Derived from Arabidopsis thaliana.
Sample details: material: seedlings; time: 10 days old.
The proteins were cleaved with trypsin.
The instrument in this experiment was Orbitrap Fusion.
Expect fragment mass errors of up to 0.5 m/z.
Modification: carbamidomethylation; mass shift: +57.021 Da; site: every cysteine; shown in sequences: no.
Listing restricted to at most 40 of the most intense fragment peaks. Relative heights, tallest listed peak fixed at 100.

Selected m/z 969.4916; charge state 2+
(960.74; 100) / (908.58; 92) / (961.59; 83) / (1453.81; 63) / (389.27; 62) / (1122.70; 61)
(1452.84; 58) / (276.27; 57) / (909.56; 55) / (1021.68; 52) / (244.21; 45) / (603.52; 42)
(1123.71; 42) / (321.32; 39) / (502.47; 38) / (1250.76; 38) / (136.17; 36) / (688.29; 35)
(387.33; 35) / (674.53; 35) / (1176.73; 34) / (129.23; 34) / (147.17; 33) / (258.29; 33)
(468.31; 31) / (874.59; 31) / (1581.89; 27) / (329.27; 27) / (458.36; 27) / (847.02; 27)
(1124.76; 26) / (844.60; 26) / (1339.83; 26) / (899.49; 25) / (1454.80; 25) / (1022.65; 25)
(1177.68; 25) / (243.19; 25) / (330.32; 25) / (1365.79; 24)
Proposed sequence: VGSLESDQTLSM[Oxidation]ATLIEK, 0.99
Theoretical neutral mass: 1936.9663 Da
Mass error: +1.2 ppm
Species: Arabidopsis thaliana
Order not fixed by the main ion series: V1-S3, S11-M12
Interpreted peaks: 147.17 [y1], 276.27 [y2], 389.27 [y3], 502.47 [y4], 603.52 [y5], 674.53 [y6], 908.58 [y8], 1021.68 [y9], 1122.70 [y10], 1250.76 [y11], 1365.79 [y12], 1452.84 [y13], 1581.89 [y14], 244.21 [b3], 688.29 [b7], 258.29 [y2-H2O], 468.31 [b5-H2O], 899.49 [b9-H2O], 129.23 [a2], 329.27 [a4], 458.36 [a5], 960.74 [p-H2O^2], 909.56 [y8 13C], 1022.65 [y9 13C], 1123.71 [y10 13C], 1453.81 [y13 13C]